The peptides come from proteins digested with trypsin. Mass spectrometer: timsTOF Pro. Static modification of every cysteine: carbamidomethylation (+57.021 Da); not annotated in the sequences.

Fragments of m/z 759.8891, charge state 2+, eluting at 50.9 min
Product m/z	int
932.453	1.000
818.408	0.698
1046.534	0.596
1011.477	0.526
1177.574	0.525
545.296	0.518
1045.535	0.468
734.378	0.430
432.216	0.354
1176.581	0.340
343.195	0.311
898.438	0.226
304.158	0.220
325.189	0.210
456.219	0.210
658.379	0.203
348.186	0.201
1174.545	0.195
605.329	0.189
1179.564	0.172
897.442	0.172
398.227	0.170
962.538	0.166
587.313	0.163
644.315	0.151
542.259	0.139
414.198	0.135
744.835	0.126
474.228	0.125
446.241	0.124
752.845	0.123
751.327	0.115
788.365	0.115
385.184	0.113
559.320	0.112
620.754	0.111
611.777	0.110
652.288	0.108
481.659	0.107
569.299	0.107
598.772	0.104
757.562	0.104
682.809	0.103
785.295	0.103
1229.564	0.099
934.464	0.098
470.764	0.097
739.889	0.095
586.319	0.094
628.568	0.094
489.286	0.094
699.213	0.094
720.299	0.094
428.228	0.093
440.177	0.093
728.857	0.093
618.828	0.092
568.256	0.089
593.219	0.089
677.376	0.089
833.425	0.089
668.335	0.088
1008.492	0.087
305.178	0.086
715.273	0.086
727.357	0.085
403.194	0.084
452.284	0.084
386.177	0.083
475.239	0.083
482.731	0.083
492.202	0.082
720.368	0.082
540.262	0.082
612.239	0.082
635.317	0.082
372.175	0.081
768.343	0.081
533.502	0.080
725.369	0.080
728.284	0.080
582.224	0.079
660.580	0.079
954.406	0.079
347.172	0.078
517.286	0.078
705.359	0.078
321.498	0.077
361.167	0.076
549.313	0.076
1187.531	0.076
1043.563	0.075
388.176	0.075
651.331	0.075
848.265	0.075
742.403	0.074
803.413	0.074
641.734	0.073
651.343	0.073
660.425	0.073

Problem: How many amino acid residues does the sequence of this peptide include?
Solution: Residue count: 13.

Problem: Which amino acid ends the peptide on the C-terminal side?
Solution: Residue: arginine (R).

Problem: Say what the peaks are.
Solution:
304.158,y2+
325.189,b4-H2O+
343.195,b4+
403.194,int(ATVM)
414.198,y3-H2O+
432.216,y3+
446.241,a5+
456.219,b5-H2O+
474.228,b5+
545.296,y4+
559.320,a6+
569.299,b6-H2O+
587.313,b6+
658.379,y5+
818.408,y6+
932.453,y7+
1045.535,y8+
1046.534,y8+ isotope
1176.581,y9+

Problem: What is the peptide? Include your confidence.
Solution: AATVMINCLLQER
Posterior probability: 0.99

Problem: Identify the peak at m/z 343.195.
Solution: The peak at m/z 343.195 is the ion b4+, which here means the first 4 residues (AATV), charge 1+.